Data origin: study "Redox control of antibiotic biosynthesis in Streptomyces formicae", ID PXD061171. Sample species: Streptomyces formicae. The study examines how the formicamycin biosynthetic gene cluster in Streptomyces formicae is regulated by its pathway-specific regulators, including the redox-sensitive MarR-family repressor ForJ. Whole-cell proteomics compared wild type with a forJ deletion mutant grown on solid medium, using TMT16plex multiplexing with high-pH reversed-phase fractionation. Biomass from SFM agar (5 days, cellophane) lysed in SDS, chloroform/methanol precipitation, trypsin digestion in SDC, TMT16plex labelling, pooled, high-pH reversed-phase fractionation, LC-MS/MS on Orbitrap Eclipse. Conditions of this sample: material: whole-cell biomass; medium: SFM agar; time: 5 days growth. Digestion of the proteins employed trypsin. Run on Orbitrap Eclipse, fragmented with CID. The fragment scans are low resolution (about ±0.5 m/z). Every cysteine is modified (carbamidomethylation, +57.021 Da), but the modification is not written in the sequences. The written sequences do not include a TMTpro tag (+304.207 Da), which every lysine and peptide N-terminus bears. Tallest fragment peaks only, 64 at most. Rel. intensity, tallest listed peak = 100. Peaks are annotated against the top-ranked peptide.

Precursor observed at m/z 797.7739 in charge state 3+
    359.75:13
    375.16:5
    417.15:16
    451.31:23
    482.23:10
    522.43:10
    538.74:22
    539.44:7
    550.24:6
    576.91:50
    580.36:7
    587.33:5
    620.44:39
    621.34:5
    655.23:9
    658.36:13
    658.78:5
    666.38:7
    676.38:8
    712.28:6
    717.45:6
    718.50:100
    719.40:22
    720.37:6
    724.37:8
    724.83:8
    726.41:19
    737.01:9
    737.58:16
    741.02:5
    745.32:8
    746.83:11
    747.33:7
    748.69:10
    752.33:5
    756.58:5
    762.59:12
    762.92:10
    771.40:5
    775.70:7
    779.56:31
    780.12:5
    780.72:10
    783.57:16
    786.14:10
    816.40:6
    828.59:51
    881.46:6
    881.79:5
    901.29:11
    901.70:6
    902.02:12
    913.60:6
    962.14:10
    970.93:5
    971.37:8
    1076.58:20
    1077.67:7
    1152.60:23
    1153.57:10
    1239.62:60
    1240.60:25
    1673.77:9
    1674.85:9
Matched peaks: 451.31 y1, 522.43 y2, 718.50 y4, 359.75 y4++, 1152.60 y8, 576.91 y8++, 658.36 y9++, 816.40 b5, 482.23 b6++, 1076.58 b7, 538.74 b7++, 1239.62 b8, 620.44 b8++, 712.28 b10++, 1673.77 b12, 970.93 b15++, 779.56 y11-H2O++, 746.83 b11-H2O++, 828.59 b12-H2O++, 962.14 b15-H2O++, 719.40 y4 M+1, 1077.67 b7 M+1, 1153.57 y8 M+1, 1240.60 b8 M+1, 1674.85 b12 M+1
Putative peptide: DPLEGFLYPSSYPVAK
Assignment confidence: 99%
Modified residues: only the fixed ones; Monoisotopic mass: 2390.3019 Da; Cleavages seen: 8 of 15; Protein's organism: Streptomyces formicae; Measured neutral mass: 2390.300 Da